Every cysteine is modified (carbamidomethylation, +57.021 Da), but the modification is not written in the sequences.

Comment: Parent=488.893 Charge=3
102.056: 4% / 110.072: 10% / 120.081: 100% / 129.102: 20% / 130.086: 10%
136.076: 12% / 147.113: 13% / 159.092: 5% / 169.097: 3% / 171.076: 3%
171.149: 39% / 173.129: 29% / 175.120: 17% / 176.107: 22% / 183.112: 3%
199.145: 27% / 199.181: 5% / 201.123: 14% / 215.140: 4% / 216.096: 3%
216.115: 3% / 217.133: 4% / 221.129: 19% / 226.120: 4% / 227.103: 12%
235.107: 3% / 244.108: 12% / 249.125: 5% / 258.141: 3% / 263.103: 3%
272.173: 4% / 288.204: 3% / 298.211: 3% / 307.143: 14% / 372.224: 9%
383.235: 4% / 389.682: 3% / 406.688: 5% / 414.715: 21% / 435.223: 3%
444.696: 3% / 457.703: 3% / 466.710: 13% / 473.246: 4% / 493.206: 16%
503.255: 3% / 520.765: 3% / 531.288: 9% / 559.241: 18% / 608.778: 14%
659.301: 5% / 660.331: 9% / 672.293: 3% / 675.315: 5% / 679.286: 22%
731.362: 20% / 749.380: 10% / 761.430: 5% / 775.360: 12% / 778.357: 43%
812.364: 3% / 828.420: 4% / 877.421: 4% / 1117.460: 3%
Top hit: FTVSSMHGDMPQK
How sure: secure, 99%
Not ruled out: none close
Modifications: none; Calculated mass: 1463.6537 Da; Explained intensity: 35%; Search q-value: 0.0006; Measured neutral mass: 1463.657 Da; Cleavage: one end was not made by the enzyme
Interpreted peaks: y1 = 147.113; y3 = 372.224; y4 = 503.255; y6 = 675.315; y7 = 812.364; y7++ = 406.688; y10 = 1117.460; y10++ = 559.241; y11++ = 608.778; y12++ = 659.301; b2 = 249.125; b4 = 435.223; y1-H2O = 129.102; y1-NH3 = 130.086; y2-NH3 = 258.141; a2 = 221.129; imm. H = 110.072; imm. F = 120.081

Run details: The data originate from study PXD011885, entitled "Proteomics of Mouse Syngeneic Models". Origin (species): Mus musculus. Conditions of this sample: strain: MC38; tumor type: colorectal cancer; extract: membrane-enriched fraction. Proteins were subjected to digestion with trypsin. Acquired on Q Exactive with HCD.